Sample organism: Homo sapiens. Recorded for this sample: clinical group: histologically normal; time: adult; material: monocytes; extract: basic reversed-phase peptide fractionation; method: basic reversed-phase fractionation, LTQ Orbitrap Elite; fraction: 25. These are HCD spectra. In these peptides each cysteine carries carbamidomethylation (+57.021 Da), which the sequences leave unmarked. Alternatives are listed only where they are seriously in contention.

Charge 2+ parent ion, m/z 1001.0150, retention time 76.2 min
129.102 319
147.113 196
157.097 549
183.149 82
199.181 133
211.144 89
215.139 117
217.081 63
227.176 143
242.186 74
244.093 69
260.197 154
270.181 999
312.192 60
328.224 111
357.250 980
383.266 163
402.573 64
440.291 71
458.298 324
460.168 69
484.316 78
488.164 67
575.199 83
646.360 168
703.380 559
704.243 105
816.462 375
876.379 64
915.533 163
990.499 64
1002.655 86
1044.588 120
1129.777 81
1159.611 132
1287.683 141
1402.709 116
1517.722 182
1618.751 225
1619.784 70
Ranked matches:
1) (+43.01)-LLLTDDQDEVLGGMTPLK 99%
PTMs: carbamylation on the N-terminus
Calculated monoisotopic mass: 2000.0136 Da
Precursor mass error: +0.9 ppm
Bond coverage: 14 of 17
Protein's organism: Homo sapiens
Precursor neutral mass: 2000.015 Da
What each peak is: b_2 = 270.181, y_3 = 357.250, y_7 = 703.380, b_1 = 157.097, y_8 = 816.462, y_4 = 458.298, a_1 = 129.102, y_15 = 1618.751, y_1 = 147.113, y_14 = 1517.722, y_6 = 646.360, b_3 = 383.266, y_9 = 915.533, y_2 = 260.197, internal LL = 227.176, internal LL-CO = 199.181, y_11 = 1159.611, y_10 = 1044.588, internal LT = 215.139, internal LLT = 328.224, internal PL = 211.144, internal PL-CO = 183.149, b_4 = 484.316, a_2 = 242.186, y_4-H2O = 440.291, internal TDDQ = 460.168, internal DQ = 244.093, internal DQDE = 488.164, internal TD = 217.081, internal TPL = 312.192